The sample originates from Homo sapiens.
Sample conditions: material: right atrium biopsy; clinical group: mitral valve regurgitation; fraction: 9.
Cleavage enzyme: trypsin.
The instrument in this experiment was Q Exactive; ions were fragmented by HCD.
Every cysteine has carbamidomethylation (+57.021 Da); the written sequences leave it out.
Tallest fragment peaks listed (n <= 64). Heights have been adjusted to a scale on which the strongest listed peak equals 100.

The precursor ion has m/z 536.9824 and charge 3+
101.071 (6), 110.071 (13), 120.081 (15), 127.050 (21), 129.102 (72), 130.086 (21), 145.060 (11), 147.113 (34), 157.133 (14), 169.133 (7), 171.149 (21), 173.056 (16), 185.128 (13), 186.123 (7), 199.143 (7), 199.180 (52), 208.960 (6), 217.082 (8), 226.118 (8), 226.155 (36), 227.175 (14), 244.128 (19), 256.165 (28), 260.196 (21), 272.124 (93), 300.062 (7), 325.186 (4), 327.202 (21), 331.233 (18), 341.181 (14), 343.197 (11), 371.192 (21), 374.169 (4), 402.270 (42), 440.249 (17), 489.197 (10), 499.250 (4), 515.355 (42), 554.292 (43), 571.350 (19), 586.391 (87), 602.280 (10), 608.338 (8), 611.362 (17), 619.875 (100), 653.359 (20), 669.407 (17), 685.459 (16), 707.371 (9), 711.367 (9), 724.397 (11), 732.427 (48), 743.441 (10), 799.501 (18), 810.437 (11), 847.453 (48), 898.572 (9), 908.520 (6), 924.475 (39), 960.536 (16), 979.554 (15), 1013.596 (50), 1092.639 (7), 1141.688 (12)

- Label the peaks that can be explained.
  147.113 = y1 +K, 260.196 = y2 +I, 331.233 = y3 +A, 402.270 = y4 +A, 515.355 = y5 +I, 586.391 = y6 +A, 685.459 = y7 +V, 799.501 = y8 +N, 898.572 = y9 +V, 1013.596 = y10 +D, 1141.688 = y11 +K, 571.350 = y11++, 619.875 = y12++ +P, 669.407 = y13++ +V, 173.056 = b2 +GD, 272.124 = b3 +V, 371.192 = b4 +V, 711.367 = b7 +PKD, 810.437 = b8 +V, 924.475 = b9 +N, 129.102 = y1-H2O, 130.086 = y1-NH3, 611.362 = y12-NH3++, 145.060 = a2, 244.128 = a3, 343.197 = a4, 157.133 = AI-CO internal, 171.149 = VV-CO internal, 185.128 = AI internal, 199.143 = VV internal, 226.155 = PK internal, 256.165 = AIA internal, 327.202 = AIAA internal, 341.181 = PKD internal, 440.249 = VPKD internal, 554.292 = PKDVN internal, 653.359 = PKDVNV internal

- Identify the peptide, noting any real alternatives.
  GDVVPKDVNVAIAAIK
Conf.: 0.99
Other contenders: none

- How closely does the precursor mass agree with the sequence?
  Calculated m/z: 536.9822; error: +0.4 ppm.

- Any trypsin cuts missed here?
  The number of missed sites is 1: after K6.

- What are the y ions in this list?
  y1, y2, y3, y4, y5, y6, y7, y8, y9, y10, y11, y12 and y13.